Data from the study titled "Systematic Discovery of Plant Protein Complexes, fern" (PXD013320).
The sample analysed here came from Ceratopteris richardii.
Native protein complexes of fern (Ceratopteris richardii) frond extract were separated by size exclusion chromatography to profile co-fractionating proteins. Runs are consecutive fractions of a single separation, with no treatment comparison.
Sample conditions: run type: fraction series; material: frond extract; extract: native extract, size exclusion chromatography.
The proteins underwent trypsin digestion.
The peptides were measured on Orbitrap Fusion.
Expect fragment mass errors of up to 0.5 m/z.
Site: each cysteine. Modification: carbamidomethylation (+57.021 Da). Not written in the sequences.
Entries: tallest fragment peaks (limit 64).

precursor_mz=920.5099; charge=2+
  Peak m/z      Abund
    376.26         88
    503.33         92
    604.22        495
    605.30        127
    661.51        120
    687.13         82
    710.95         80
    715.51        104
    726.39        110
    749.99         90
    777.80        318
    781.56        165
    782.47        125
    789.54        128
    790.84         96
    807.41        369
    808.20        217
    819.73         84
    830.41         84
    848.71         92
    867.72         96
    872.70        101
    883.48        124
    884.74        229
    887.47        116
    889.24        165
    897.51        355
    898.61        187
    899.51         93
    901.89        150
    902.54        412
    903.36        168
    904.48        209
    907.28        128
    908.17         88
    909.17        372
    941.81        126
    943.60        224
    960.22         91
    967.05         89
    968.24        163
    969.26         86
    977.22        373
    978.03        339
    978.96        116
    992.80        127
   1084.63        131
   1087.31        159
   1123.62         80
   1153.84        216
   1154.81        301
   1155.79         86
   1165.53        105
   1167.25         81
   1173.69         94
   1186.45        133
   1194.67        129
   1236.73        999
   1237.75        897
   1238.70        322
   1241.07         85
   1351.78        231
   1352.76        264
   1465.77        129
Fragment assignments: 503.33 (y4), 897.51 (y8), 1236.73 (y11 +PEL), 1351.78 (y12 +D), 376.26 (b3 +FVE), 604.22 (b5 +LD), 830.41 (b7 +PE), 943.60 (b8 +L), 605.30 (b5+i), 898.61 (y8+i), 1237.75 (y11+i)
ID: FVELDPELPLALLDQK
Confidence in the match: strong, 90%
Other candidates: none in contention
Share of listed intensity explained: 31% | Species: Ceratopteris richardii | Stretches of unproven order: F1-E3, P6-E7, P9-L12, L13-K16